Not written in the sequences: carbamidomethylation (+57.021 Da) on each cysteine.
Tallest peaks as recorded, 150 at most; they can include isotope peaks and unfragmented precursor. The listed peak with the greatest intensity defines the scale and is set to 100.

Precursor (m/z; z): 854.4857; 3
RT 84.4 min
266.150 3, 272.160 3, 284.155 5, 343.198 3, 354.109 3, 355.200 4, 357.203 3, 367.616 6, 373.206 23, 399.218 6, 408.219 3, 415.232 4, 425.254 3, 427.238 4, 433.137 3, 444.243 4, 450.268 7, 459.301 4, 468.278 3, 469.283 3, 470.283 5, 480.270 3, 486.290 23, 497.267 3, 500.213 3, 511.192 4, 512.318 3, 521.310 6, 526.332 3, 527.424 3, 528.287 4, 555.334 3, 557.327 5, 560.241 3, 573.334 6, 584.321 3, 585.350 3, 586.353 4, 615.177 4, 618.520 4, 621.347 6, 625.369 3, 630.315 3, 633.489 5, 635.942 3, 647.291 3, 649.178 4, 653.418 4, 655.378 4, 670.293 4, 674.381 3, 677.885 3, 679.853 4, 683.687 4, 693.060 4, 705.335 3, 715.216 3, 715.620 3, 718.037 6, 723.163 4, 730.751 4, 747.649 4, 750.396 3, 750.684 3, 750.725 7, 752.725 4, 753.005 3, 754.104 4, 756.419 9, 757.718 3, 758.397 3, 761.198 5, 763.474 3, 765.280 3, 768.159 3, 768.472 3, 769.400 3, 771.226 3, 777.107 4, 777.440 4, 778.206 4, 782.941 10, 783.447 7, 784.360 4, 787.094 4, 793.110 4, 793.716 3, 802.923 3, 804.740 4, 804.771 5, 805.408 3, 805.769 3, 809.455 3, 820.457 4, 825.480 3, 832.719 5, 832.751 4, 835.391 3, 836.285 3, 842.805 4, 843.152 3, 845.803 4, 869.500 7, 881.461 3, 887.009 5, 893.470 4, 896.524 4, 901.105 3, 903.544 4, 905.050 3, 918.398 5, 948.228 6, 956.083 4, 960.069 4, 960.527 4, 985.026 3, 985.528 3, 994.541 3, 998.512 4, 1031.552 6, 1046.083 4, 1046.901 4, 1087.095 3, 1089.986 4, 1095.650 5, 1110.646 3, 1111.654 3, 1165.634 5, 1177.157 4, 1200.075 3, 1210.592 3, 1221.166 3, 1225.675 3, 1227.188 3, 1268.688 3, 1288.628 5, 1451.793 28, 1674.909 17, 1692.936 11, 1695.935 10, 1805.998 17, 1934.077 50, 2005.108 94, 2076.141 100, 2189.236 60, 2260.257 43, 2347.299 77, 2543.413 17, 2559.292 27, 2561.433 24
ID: LTSALAAQLQIPIKFEYTNGVVGK 99%
Mods: none
Calculated monoisotopic mass: 2560.4265 Da
Mass error: +3.4 ppm
Matched intensity: 57%
Backbone bonds with an ion: 13 of 23
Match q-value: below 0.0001
Measured neutral mass: 2560.435 Da
Annotation: y(5) = 459.301, y(6) = 573.334, y(7) = 674.381, y(13) = 1451.793, y(14)++ = 782.941, y(15) = 1692.936, y(16) = 1805.998, y(17) = 1934.077, y(18) = 2005.108, y(19) = 2076.141, y(20) = 2189.236, y(21) = 2260.257, y(22) = 2347.299, b(4) = 373.206, b(5) = 486.290, b(6) = 557.327, b(8) = 756.419, b(9) = 869.500, b(11) = 1110.646, y(15)-H2O = 1674.909, y(18)-NH3++ = 994.541, y(22)-NH3++ = 1165.634, b(3)-H2O = 284.155, b(4)-H2O = 355.200, b(5)-H2O = 468.278, precursor = 2561.433, int. SAL = 272.160, int. SALA = 343.198, y(14)++ isotope = 783.447, b(11) isotope = 1111.654

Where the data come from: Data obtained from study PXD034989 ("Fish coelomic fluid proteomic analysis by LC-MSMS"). enzyme=trypsin. MS used: timsTOF Pro.